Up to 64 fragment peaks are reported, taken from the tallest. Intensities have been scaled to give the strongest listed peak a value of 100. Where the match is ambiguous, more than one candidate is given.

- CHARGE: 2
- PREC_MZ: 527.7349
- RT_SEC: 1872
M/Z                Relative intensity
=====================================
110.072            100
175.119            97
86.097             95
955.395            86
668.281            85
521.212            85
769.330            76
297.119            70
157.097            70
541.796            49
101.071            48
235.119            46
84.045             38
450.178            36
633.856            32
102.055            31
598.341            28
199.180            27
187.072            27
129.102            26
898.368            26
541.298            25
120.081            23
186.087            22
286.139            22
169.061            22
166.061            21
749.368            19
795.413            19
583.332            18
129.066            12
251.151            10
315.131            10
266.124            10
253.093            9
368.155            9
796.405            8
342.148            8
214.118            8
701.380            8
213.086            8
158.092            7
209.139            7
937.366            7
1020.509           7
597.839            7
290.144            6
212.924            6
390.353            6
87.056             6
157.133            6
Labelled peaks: 175.119 = y1+ +R; 290.144 = y2+ +D; 450.178 = y3+ +C[+57.0215]; 521.212 = y4+ +A; 668.281 = y5+ +F; 769.330 = y6+ +T; 898.368 = y7+ +E; 955.395 = y8+ +G; 157.097 = b2+ +VG; 286.139 = b3+ +E; 158.092 = y1-NH3+; 129.102 = a2+; 169.061 = int GE-H2O; 187.072 = int GE; 84.045 = imm E-H2O; 102.055 = imm E; 120.081 = imm F
Possible sequences:
* VGETFAC[+57.0215]DR, firm
Modified residues: carbamidomethylation on C7
Formula: C43H67N13O16S
Monoisotopic mass: 1053.4549 Da
Precursor error: +0.3 ppm
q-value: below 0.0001
Observed mass: 1053.455 Da

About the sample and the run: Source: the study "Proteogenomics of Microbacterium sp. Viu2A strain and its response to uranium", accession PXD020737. Source organism: Microbacterium sp. The sample: strain: Viu2A. The digesting enzyme was trypsin. Measurements were performed with Q Exactive HF as the instrument.